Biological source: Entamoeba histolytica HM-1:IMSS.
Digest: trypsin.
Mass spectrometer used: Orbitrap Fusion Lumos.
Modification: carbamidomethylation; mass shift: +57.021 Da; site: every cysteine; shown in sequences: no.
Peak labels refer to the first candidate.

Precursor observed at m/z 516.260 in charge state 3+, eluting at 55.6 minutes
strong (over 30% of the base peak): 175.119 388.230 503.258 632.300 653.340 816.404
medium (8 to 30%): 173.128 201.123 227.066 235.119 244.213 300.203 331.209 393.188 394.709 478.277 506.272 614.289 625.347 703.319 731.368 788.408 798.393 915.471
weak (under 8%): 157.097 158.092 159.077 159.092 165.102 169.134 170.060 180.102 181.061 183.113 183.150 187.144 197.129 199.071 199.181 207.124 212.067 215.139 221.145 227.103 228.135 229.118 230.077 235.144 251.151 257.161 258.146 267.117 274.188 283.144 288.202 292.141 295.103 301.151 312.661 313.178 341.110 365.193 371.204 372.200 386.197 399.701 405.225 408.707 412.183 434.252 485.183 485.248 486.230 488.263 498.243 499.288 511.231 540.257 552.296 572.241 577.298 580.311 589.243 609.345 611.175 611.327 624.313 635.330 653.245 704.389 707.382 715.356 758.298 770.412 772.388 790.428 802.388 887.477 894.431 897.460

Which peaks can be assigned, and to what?
* 175.119 = y1 +R
* 274.188 = y2 +V
* 331.209 = y3 +G
* 388.230 = y4 +G
* 503.258 = y5 +D
* 632.300 = y6 +E
* 731.368 = y7 +V
* 894.431 = y8 +Y
* 159.077 = b2 +TG
* 393.188 = b4 +PH
* 506.272 = b5 +I
* 653.340 = b6 +F
* 816.404 = b7 +Y
* 408.707 = b7 2+
* 915.471 = b8 +V
* 158.092 = y1-NH3
* 257.161 = y2-NH3
* 371.204 = y4-NH3
* 485.248 = y5-H2O
* 486.230 = y5-NH3
* 614.289 = y6-H2O
* 488.263 = b5-H2O
* 635.330 = b6-H2O
* 798.393 = b7-H2O
* 399.701 = b7-H2O 2+
* 897.460 = b8-H2O
* 228.135 = a3
* 365.193 = a4
* 478.277 = a5
* 625.347 = a6
* 788.408 = a7
* 887.477 = a8
* 157.097 = internal-GV
* 201.123 = internal-VE-CO
* 207.124 = internal-PH-CO
* 229.118 = internal-VE
* 230.077 = internal-DGG
* 235.119 = internal-PH
* 251.151 = internal-HI
* 292.141 = internal-GPH
* 405.225 = internal-GPHI

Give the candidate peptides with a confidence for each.
TGPHIFYVEDGGVR (prob. 0.99)

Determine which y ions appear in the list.
y1, y2, y3, y4, y5, y6, y7 and y8.

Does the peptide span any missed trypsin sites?
No site was missed.

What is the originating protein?
proteasome endopeptidase complex (EHI_011870, C4LTI2), residues 145 to 158.